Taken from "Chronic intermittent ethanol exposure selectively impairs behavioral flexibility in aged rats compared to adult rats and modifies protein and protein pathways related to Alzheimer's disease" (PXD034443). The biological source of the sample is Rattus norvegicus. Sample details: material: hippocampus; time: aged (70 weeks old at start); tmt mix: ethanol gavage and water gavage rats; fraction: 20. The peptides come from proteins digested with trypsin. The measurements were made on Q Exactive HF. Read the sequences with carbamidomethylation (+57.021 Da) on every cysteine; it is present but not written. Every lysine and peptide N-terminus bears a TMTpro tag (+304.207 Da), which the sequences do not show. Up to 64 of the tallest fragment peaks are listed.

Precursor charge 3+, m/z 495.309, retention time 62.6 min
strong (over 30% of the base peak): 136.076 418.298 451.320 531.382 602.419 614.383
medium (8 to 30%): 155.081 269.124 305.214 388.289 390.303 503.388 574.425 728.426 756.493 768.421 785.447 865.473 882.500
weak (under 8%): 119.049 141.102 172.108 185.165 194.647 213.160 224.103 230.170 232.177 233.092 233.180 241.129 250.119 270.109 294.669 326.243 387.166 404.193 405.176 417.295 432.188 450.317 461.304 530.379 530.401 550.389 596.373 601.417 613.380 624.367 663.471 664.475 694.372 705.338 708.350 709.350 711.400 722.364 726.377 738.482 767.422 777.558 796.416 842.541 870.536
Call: LLAPGNYK 0.99
Theoretical neutral mass: 1482.9055 Da | Bonds covered: 7 of 7 | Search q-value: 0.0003 | Protein match: Carboxypeptidase E (Cpe, A0ABZ3NNB1) | Protein's organism: Rattus norvegicus
Annotation:
y1: 451.320
y2: 614.383
y3: 728.426
y4: 785.447
y5: 882.500
b1: 418.298
b2: 531.382
b3: 602.419
b5: 756.493
b6: 870.536
y2-H2O: 596.373
y3-NH3: 711.400
y4-NH3: 768.421
y5-NH3: 865.473
b5-H2O: 738.482
a1: 390.303
a2: 503.388
a3: 574.425
a6: 842.541
internal-PG: 155.081
internal-PGN: 269.124
internal-PGNY: 432.188
imm(Y): 136.076
whole tag: 305.214